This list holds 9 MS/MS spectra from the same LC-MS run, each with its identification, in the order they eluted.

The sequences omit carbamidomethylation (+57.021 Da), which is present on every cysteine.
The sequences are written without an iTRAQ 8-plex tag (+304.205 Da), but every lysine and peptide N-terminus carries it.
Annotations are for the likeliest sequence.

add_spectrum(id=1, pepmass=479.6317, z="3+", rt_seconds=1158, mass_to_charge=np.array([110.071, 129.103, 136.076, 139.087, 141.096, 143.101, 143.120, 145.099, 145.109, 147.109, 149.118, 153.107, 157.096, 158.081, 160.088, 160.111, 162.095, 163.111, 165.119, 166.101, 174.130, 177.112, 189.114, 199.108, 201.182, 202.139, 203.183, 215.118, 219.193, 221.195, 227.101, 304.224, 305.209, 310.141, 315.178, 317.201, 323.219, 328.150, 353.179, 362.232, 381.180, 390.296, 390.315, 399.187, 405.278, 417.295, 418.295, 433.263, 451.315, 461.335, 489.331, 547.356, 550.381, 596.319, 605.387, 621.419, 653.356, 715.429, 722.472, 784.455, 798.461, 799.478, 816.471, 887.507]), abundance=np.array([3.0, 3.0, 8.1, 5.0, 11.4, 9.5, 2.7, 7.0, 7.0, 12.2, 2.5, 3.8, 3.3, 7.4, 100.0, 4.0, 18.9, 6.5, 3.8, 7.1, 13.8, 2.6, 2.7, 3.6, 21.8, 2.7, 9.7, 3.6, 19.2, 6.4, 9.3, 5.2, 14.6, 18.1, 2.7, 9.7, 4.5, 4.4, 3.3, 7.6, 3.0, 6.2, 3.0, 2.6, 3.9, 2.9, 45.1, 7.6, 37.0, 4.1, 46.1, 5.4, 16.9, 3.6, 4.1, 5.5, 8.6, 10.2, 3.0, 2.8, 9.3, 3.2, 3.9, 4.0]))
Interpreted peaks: 451.315 = y1; 550.381 = y2; 621.419 = y3; 722.472 = y4; 418.295 = b1; 489.331 = b2; 715.429 = b4; 816.471 = b5; 887.507 = b6; 798.461 = b5-H2O; 390.296 = a1; 461.335 = a2; 328.150 = internal-PET; 399.187 = internal-APET; 305.209 = intact tag
Rank 1: IAPETAVK - 0.99

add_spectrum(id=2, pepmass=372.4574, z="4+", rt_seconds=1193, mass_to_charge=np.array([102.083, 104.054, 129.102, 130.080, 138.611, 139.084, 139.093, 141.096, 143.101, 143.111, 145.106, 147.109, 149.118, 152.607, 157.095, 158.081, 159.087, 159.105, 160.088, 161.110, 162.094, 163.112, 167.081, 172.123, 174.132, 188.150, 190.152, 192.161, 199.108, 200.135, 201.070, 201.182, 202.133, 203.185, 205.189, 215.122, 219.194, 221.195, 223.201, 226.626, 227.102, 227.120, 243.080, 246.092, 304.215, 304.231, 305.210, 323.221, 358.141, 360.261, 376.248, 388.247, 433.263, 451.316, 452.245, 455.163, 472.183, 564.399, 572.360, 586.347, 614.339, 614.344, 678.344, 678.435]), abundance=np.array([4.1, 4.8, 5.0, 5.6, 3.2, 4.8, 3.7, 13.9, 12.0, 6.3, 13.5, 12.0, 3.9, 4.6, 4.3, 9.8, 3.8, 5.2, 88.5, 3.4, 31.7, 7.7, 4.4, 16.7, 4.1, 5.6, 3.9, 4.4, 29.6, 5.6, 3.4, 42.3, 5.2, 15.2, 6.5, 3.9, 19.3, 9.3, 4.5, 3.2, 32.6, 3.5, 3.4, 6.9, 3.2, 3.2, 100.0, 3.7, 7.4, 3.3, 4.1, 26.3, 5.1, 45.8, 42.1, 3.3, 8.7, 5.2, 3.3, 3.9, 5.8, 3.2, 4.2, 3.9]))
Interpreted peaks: 451.316 = y1; 564.399 = y2; 678.435 = y3; 452.245 = b1; 678.344 = b3; 614.344 = b3-CH4SO; 104.054 = M immonium; 305.210 = intact tag
Rank 1: M(ox)PEMNIK - 0.90

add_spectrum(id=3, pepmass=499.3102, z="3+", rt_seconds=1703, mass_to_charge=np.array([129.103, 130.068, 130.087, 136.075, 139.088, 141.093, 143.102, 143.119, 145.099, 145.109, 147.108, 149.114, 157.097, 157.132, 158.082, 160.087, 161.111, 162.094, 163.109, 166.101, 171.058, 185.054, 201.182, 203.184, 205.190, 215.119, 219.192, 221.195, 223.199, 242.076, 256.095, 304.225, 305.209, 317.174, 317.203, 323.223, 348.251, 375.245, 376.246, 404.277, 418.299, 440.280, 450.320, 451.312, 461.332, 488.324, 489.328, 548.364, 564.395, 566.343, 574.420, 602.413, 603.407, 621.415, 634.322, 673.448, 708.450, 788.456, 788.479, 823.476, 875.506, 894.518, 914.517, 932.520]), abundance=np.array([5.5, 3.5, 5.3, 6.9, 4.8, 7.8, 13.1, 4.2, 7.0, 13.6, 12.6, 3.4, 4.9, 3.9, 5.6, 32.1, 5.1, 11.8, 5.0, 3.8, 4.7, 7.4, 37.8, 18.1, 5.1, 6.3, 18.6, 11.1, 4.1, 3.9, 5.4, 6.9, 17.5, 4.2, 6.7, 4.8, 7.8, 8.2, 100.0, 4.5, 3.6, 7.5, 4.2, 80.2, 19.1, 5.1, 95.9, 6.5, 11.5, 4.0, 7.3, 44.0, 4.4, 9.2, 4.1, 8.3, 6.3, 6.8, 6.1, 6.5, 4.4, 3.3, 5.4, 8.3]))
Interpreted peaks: 451.312 = y1; 564.395 = y2; 621.415 = y3; 708.450 = y4; 823.476 = y5; 894.518 = y6; 376.246 = b1; 489.328 = b2; 602.413 = b3; 673.448 = b4; 788.479 = b5; 875.506 = b6; 932.520 = b7; 603.407 = y3-H2O; 914.517 = b7-H2O; 348.251 = a1; 461.332 = a2; 574.420 = a3; 305.209 = intact tag
Rank 1: ALIADSGLK - 0.99

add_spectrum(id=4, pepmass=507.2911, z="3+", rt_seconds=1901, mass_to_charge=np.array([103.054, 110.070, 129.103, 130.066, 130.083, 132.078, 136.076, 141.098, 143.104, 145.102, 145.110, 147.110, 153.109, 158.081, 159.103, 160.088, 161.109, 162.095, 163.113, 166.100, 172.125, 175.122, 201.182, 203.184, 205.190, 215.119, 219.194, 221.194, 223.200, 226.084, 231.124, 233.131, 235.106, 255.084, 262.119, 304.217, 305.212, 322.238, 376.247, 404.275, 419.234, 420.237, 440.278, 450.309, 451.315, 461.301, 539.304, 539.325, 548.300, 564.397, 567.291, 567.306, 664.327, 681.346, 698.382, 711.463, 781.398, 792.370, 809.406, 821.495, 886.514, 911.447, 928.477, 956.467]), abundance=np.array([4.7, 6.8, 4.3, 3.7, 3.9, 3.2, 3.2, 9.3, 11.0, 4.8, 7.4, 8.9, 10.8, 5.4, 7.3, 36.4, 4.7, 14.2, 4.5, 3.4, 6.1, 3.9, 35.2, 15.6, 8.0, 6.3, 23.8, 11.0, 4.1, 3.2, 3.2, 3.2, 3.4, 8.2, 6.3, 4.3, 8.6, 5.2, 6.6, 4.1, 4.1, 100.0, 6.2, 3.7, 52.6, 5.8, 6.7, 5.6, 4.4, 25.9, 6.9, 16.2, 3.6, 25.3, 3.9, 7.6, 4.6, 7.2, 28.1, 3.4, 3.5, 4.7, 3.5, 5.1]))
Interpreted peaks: 451.315 = y1; 564.397 = y2; 711.463 = y3; 420.237 = b1; 567.306 = b2; 681.346 = b3; 809.406 = b4; 956.467 = b5; 664.327 = b3-NH3; 792.370 = b4-NH3; 539.304 = a2; 928.477 = a5; 262.119 = internal-FN; 305.212 = intact tag
Rank 1: DFNQFIK - 0.99

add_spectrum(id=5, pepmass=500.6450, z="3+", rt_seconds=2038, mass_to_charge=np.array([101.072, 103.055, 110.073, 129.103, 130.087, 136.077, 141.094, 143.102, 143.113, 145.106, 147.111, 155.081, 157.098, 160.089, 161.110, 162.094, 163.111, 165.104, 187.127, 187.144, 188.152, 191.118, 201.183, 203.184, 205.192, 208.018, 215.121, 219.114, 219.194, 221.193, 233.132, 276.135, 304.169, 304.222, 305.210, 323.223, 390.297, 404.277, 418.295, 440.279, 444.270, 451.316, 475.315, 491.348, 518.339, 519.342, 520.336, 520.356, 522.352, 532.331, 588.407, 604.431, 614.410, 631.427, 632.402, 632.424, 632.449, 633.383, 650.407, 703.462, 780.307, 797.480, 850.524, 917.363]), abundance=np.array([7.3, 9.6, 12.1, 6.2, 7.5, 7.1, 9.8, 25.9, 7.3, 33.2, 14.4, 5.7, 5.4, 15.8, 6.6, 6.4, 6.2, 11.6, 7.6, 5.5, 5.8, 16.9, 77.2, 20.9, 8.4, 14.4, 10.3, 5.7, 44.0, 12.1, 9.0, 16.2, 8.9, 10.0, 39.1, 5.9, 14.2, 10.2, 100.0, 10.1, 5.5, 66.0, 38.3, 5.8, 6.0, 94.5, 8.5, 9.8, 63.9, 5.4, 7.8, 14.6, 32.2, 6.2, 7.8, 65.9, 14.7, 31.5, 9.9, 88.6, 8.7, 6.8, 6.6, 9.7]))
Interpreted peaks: 451.316 = y1; 522.352 = y2; 650.407 = y3; 797.480 = y4; 418.295 = b1; 519.342 = b2; 632.424 = b3; 703.462 = b4; 850.524 = b5; 632.402 = y3-H2O; 633.383 = y3-NH3; 614.410 = b3-H2O; 390.297 = a1; 491.348 = a2; 604.431 = a3; 191.118 = internal-AF-CO; 219.114 = internal-AF; 305.210 = intact tag
Rank 1: LTIAFQAK - 0.99

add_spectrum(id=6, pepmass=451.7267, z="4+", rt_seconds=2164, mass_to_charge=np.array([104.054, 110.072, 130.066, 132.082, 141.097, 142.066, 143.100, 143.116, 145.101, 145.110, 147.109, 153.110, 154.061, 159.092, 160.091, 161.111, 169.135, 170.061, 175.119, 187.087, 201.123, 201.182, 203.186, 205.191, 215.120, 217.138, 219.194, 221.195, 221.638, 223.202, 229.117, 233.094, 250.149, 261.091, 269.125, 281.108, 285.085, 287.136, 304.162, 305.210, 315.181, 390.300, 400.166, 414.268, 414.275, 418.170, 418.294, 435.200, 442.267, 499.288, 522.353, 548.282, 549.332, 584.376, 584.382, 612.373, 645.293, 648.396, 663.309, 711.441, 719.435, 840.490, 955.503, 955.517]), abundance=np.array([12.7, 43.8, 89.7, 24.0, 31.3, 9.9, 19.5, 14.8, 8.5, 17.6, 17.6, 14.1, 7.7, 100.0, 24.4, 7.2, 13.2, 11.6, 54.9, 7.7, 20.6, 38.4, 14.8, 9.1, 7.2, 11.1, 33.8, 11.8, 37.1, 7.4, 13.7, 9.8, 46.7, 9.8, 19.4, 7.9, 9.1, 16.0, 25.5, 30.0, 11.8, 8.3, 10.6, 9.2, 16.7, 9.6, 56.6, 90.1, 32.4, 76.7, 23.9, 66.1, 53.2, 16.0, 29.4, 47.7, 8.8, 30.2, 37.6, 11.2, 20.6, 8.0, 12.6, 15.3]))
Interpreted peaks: 175.119 = y1; 304.162 = y2; 435.200 = y3; 548.282 = y4; 663.309 = y5; 442.267 = b1; 221.638 = b1++; 499.288 = b2; 250.149 = b2++; 612.373 = b3; 711.441 = b4; 840.490 = b5; 955.517 = b6; 287.136 = y2-NH3; 418.170 = y3-NH3; 645.293 = y5-H2O; 414.275 = a1; 584.382 = a3; 201.123 = internal-VE-CO; 229.117 = internal-VE; 233.094 = internal-ME-CO; 261.091 = internal-ME; 104.054 = M immonium; 110.072 = H immonium; 159.092 = W immonium; 305.210 = intact tag
Rank 1: HGIVEDWDLMER - 0.99

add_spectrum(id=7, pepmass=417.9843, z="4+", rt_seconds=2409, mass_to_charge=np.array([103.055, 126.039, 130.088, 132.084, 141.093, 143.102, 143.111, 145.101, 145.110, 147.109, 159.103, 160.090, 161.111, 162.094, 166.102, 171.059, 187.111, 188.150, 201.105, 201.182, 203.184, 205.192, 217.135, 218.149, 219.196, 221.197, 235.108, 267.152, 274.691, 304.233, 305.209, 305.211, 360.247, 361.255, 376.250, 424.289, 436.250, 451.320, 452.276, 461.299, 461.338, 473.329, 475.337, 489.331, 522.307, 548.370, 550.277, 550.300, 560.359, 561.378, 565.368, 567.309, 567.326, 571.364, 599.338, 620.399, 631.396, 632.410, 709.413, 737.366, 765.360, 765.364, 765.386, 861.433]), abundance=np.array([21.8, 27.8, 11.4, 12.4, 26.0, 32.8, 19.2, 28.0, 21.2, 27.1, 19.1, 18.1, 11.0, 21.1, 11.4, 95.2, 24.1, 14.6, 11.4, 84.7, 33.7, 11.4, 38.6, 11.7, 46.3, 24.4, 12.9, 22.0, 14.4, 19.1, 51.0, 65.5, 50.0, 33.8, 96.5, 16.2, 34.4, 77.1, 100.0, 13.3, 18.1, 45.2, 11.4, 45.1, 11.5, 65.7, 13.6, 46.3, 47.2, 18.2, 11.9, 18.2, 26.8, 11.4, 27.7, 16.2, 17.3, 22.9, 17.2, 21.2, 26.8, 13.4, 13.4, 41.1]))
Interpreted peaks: 451.320 = y1; 565.368 = y2; 709.413 = y4; 452.276 = b1; 599.338 = b2; 861.433 = b4; 424.289 = a1; 571.364 = a2; 305.211 = intact tag
Rank 1: FFFDVGSNK - 0.99

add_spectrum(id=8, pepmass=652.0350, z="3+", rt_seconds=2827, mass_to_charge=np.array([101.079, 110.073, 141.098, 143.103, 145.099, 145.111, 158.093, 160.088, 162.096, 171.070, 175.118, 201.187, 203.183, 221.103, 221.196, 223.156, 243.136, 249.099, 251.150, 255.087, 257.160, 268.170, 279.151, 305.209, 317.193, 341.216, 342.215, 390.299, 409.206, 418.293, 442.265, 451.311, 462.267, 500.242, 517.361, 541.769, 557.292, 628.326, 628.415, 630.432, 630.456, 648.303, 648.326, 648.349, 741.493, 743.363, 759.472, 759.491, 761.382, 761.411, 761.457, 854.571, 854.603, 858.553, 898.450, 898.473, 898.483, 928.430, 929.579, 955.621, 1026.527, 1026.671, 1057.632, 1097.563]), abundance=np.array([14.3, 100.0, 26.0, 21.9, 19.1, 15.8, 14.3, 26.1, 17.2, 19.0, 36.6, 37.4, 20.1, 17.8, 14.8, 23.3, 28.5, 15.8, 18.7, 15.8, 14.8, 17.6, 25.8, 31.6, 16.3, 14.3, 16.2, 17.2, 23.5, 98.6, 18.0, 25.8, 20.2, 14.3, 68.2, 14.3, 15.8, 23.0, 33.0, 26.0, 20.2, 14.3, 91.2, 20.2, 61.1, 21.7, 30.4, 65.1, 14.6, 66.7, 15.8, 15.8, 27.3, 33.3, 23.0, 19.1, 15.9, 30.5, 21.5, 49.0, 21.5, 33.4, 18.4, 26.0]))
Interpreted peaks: 175.118 = y1; 628.415 = y5; 741.493 = y6; 854.571 = y7; 955.621 = y8; 1026.671 = y9; 442.265 = b1; 557.292 = b2; 279.151 = b2++; 628.326 = b3; 743.363 = b4; 928.430 = b6; 500.242 = b7++; 158.093 = y1-NH3; 541.769 = b8-H2O++; 341.216 = internal-LLN; 110.073 = H immonium; 305.209 = intact tag
Rank 1: HDADGQATLLNLLLR - 0.99
Another precursor seems to contribute: LVLEVAQHLGESTVR, charge 3, m/z 652.37; its peaks: 462.267 = y4; 517.361 = b2; 648.326 = y6; 759.491 = b4; 761.411 = y7; 858.553 = b5; 898.473 = y8; 1026.527 = y9; 1097.563 = y10

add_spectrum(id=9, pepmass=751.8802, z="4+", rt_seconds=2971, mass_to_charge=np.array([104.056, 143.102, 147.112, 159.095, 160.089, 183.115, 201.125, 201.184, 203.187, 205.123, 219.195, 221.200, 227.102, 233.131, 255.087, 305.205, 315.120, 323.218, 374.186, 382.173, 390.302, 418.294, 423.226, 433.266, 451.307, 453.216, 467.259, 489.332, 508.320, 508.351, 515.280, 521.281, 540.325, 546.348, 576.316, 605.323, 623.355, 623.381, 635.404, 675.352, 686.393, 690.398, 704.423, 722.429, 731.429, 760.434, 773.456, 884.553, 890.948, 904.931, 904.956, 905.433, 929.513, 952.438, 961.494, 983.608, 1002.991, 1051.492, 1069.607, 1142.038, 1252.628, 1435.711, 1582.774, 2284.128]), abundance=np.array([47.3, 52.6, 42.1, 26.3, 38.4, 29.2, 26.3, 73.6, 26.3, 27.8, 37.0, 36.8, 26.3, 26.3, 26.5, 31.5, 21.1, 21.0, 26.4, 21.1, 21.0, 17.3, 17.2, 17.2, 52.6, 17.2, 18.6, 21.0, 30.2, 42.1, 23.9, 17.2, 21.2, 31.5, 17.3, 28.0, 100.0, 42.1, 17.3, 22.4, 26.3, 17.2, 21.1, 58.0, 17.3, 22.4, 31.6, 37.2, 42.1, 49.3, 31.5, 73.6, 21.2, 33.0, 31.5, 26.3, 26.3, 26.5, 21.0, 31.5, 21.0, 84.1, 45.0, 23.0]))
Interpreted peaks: 451.307 = y1; 623.355 = y3; 722.429 = y4; 605.323 = b3; 952.438 = b6; 1051.492 = b7; 1435.711 = b10; 1582.774 = b11; 904.931 = b13++; 961.494 = b14++; 1142.038 = b17++; 704.423 = y4-H2O; 1002.991 = b15-H2O++; 905.433 = b13++ isotope
Rank 1: GNEMSEVLRDFPELTMEVDGK - 0.90

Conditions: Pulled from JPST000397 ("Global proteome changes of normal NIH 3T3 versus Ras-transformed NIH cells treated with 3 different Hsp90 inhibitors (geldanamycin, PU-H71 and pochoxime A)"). The sample was obtained from Mus musculus. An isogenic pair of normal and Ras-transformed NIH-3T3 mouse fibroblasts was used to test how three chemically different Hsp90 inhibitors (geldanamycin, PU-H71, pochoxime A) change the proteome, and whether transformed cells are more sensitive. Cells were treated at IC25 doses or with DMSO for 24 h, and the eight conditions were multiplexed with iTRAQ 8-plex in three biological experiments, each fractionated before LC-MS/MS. Recorded for this sample: material: cultured fibroblast cells; time: 24 h treatment; medium: DMEM with 10% fetal bovine serum; mixed in run: normal NIH-3T3 and Ras-transformed NIH-3T3 cells treated with vehicle (DMSO), geldanamycin, PU-H71 or pochoxime A. The sample was digested using trypsin. Data were collected on TripleTOF 5600.